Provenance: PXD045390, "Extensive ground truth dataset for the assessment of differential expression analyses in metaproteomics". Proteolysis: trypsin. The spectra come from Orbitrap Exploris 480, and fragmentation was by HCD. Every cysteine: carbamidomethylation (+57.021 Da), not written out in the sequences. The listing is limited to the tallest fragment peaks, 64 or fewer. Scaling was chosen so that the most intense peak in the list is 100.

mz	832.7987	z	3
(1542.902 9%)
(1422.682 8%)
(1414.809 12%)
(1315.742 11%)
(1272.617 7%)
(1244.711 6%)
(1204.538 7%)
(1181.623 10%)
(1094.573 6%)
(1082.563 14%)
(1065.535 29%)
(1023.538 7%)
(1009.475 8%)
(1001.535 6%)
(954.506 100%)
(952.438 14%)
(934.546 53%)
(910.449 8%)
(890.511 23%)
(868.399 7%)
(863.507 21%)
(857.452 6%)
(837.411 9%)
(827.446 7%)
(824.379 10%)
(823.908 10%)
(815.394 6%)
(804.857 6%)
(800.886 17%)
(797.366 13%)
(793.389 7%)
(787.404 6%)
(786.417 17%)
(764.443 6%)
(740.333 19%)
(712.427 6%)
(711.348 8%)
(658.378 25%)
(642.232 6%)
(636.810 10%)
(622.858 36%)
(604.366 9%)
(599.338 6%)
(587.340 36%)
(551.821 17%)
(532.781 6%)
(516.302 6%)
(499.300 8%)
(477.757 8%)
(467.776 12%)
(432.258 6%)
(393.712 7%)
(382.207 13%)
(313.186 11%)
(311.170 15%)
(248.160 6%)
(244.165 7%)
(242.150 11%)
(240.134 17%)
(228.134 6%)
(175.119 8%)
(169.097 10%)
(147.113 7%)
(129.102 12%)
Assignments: 147.113 y1 +K, 244.165 y2 +P, 786.417 y7, 393.712 y7²⁺, 857.452 y8 +A, 954.506 y9 +P, 477.757 y9²⁺, 1082.563 y10 +Q, 1181.623 y11 +V, 169.097 b2 +PA, 764.443 b8, 863.507 b9 +V, 432.258 b9²⁺, 934.546 b10 +A, 467.776 b10²⁺, 516.302 b11²⁺ +P, 551.821 b12²⁺ +A, 587.340 b13²⁺ +A, 1244.711 b14 +A, 622.858 b14²⁺, 1315.742 b15 +A, 658.378 b15²⁺, 1414.809 b16 +V, 129.102 y1-H2O, 890.511 y9-CH4SO, 1065.535 y10-NH3, 228.134 internal-VQ, 240.134 internal-APA, 242.150 internal-AAV, 311.170 internal-APAA, 313.186 internal-AAVA, 382.207 internal-PAAAA
Top hit: PAIRPSAAVAPAAAAVQPAPVM(ox)QAPK [0.99]
PTMs: oxidation on M22
Chemical formula: C111H186N32O31S
Cleavages seen: 15 of 25
Precursor neutral mass: 2495.374 Da